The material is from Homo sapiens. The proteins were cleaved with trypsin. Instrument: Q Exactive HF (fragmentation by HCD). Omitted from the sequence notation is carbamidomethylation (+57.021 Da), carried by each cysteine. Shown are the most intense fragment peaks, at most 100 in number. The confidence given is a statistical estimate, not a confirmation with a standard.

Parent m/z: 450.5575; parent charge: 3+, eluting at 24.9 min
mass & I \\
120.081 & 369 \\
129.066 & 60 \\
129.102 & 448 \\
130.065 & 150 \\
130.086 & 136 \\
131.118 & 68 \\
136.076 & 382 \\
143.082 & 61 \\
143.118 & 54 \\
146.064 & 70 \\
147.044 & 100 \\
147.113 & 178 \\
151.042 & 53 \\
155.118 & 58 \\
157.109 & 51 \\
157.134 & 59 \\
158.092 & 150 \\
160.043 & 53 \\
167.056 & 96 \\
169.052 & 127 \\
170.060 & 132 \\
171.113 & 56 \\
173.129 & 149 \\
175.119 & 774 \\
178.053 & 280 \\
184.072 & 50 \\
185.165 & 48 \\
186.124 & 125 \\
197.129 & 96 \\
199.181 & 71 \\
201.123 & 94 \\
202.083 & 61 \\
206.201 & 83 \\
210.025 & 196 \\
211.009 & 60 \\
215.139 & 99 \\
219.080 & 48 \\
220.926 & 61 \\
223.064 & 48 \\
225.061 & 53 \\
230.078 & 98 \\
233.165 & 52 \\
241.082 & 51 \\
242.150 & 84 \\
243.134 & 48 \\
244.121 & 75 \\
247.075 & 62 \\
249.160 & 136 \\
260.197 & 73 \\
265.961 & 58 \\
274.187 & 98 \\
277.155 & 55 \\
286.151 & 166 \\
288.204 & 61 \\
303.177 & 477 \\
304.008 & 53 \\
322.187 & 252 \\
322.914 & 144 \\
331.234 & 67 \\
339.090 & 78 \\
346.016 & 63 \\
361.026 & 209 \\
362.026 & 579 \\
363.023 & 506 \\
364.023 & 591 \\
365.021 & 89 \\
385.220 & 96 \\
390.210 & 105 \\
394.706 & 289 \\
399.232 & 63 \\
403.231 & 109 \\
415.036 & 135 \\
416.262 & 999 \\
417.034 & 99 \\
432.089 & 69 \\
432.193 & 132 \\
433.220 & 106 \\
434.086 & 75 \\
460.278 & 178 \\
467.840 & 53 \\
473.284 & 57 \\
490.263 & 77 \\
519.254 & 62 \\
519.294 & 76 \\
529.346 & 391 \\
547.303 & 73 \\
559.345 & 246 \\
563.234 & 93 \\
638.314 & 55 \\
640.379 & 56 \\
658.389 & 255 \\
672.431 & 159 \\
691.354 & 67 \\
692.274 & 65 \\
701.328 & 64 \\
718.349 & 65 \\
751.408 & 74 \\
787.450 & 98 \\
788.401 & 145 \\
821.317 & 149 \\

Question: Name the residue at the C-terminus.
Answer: Arginine, symbol R.

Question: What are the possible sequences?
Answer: GKMDMEEIIQR
Assignment confidence: firm

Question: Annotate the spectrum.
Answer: y3 (416.262); y1 (175.119); y2 (303.177); y4 (529.346); y5 (658.389); y2-NH3 (286.151); y1-NH3 (158.092); b7 (821.317); b4 (432.193); b2 (186.124); b5 (563.234); b6 (692.274); y3-NH3 (399.232); y5-H2O (640.379); y1-H2O (157.109)
Likely co-fragmented peptide: NDLVEALK (2+), giving y1 (147.113); b2 (230.078); y2 (260.197); y3 (331.234); y4 (460.278); y5 (559.345); y6 (672.431)